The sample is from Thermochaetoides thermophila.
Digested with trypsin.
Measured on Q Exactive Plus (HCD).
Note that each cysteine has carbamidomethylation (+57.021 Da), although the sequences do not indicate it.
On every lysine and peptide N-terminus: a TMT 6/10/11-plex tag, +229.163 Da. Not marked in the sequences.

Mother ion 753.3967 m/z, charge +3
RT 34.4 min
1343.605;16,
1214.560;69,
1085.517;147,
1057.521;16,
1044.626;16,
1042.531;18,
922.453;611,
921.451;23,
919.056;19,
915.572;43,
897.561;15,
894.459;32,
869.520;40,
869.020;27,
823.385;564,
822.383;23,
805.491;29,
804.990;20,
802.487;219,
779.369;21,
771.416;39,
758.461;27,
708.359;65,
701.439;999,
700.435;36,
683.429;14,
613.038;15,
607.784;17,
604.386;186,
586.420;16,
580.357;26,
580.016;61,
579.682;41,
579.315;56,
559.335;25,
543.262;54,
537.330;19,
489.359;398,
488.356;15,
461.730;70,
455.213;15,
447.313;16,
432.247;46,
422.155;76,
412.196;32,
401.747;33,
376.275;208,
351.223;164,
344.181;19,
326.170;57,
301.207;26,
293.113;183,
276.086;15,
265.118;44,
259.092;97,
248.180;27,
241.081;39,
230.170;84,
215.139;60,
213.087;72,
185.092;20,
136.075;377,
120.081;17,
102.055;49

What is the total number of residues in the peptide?
Length: 15 residues.

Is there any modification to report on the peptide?
Negative.

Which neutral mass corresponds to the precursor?
From (m/z − 1.00728) × 3 we get 2257.168 Da.

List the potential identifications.
AMFEDVYEELTPDLK (good, 90%)

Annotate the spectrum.
- 701.439: y4
- 922.453: b6
- 823.385: b5
- 489.359: y2
- 136.075: imm(Y)
- 802.487: y5
- 376.275: y1
- 604.386: y3
- 293.113: internal YE
- 351.223: y4(2+)
- 1085.517: b7
- 259.092: internal EE
- 230.170: tag ion
- 422.155: internal YEE
- 213.087: internal PD
- 1214.560: b8
- 708.359: b4
- 215.139: internal LT
- 326.170: internal PDL
- 579.315: b3
- 102.055: imm(E)
- 432.247: b2
- 265.118: internal YE-CO
- 915.572: y6
- 241.081: internal EE-H2O
- 401.747: y5(2+)
- 894.459: a6
- 301.207: b1
- 185.092: internal PD-CO
- 344.181: internal ELT
- 120.081: imm(F)
- 1343.605: b9
- 1057.521: a7
- 897.561: y6-H2O
- 683.429: y4-H2O